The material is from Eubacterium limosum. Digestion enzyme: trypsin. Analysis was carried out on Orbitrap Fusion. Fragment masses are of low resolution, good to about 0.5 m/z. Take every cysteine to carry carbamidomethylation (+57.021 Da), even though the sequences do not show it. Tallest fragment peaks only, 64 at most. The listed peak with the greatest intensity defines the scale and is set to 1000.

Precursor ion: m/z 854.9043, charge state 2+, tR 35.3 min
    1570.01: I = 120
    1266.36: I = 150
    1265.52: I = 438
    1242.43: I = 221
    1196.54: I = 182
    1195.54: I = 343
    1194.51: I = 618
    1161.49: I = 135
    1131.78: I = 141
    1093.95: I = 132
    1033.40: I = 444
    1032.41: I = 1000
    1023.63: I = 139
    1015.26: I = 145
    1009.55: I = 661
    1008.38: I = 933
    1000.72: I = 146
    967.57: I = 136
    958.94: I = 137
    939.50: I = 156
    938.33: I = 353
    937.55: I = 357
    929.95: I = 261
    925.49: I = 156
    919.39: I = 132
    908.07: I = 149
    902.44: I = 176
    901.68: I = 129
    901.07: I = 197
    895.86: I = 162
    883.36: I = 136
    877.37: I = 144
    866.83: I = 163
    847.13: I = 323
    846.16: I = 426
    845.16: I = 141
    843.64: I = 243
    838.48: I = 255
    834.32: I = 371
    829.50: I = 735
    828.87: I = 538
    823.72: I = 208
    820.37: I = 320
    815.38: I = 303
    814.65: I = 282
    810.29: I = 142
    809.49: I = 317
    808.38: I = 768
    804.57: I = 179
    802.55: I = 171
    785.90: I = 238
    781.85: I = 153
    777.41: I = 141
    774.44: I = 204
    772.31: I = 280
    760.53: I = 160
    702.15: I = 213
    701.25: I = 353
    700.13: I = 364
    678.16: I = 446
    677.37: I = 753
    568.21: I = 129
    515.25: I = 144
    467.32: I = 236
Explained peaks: 467.32 y(3); 677.37 y(5); 808.38 y(6); 937.55 y(7); 1008.38 y(8); 1194.51 y(9); 1265.52 y(10); 515.25 b(5); 772.31 b(7); 1032.41 b(9); 1242.43 b(11); 919.39 y(7)-H2O; 883.36 b(8)-H2O; 846.16 precursor-H2O++; 809.49 y(6) 13C; 1009.55 y(8) 13C; 1033.40 b(9) 13C; 1195.54 y(9) 13C; 1266.36 y(10) 13C
First choice: DSLQAWAEMPIYER [0.99]
Modifications: none
Chemical formula: C76H113N19O24S
Calculated mass: 1707.7927 Da
Explained intensity: 45%
Backbone bonds with an ion: 7 of 13